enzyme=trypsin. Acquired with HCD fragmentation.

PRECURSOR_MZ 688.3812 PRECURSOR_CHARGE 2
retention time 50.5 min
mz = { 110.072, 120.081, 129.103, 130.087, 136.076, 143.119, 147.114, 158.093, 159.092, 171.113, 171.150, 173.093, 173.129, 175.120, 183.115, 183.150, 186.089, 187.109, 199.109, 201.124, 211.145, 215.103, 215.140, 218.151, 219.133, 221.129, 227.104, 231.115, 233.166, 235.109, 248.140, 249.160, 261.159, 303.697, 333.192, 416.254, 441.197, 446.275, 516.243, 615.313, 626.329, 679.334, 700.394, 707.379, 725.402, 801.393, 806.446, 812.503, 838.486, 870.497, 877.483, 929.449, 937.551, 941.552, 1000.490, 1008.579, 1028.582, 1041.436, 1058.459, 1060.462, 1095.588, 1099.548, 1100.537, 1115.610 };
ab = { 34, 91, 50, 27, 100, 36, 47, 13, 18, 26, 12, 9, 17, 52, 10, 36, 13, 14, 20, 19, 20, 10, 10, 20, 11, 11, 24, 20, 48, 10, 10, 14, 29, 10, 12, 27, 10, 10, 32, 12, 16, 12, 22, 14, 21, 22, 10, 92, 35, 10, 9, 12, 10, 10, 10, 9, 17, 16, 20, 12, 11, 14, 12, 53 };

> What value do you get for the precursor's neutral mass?
The expression (m/z − 1.00728) × 2 evaluates to 1374.748 Da.

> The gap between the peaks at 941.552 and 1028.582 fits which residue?
The step is 87.030; serine (S) has residue mass 87.032 and matches it.

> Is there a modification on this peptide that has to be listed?
No reportable modification.

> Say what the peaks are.
120.081 = imm. F, 158.093 = y1-NH3, 175.120 = y1, 233.166 = a2, 261.159 = b2, 812.503 = y7, 941.552 = y8, 1028.582 = y9, 1115.610 = y10

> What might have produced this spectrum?
IFSSEPSVLQLR, 99%
Probably co-isolated: DVYAQWVPEDR, charge 2, m/z 689.32; its peaks: 215.103 = b2, 516.243 = y4, 615.313 = y5, 801.393 = y6, 929.449 = y7, 1000.490 = y8